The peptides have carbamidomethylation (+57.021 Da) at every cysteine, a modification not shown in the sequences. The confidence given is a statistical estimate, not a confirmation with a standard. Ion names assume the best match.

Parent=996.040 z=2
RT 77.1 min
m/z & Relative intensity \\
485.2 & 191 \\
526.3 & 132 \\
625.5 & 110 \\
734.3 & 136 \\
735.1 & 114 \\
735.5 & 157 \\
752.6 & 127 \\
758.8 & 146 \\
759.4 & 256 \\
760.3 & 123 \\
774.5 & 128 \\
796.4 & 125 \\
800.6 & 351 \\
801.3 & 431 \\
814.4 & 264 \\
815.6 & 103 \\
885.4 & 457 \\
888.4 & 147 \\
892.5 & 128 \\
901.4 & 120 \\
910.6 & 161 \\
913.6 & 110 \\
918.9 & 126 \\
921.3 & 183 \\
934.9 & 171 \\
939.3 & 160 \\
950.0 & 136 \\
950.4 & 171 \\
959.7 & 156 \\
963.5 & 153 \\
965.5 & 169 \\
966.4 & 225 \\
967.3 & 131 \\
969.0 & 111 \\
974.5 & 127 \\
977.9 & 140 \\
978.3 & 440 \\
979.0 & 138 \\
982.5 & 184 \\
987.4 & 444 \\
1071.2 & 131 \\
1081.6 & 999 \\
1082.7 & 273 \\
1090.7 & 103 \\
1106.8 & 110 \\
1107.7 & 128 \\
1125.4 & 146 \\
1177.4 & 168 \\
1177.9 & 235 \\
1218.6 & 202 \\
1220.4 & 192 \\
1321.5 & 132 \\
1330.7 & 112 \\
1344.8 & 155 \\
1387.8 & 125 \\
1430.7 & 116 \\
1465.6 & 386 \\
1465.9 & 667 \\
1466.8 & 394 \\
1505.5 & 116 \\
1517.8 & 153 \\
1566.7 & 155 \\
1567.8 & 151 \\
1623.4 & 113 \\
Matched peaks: 814.4: y8 | 885.4: y9 | 1081.6: y11 | 1465.9: y15 | 1566.7: y16 | 526.3: b5 | 752.6: b7 | 910.6: b9 | 1106.8: b11 | 796.4: y8-H2O | 892.5: b9-H2O | 987.4: parent-H2O^2 | 815.6: y8 iso1 | 1082.7: y11 iso1 | 1466.8: y15 iso1 | 1567.8: y16 iso1
Best match: IPTITPEGTPVAPTANNGIK (good, 90%)
Explained intensity: 37%
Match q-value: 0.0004
Neutral mass: 1990.065 Da

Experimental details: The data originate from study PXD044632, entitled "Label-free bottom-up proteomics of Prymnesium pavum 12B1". The sample derives from Prymnesium parvum. Sample conditions: strain: 12B1; material: lyophilized cell pellet; extract: tryptic peptides (urea/SDS lysate). The proteins underwent trypsin digestion. Spectra were recorded on Orbitrap Fusion using CID fragmentation. Fragment tolerance: 0.5 m/z.